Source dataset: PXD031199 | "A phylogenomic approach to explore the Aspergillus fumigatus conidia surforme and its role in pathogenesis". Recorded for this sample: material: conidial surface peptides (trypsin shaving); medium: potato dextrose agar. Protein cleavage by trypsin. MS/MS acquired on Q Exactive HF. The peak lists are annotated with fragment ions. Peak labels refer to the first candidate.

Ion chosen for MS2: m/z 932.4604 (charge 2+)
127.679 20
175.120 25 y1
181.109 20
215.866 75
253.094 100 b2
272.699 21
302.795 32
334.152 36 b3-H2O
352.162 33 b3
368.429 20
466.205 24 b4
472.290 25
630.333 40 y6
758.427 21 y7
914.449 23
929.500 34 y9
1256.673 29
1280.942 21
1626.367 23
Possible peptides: {"HDVNAAGNGVGNKGNANVR": 0.90}
Elemental formula: C74H122N30O27; Monoisotopic mass: 1862.9096 Da; Error: -1.8 ppm; Share of listed intensity explained: 50%; Cleavages seen: 7 of 18; Observed mass: 1862.906 Da; Specificity: one end was not made by the enzyme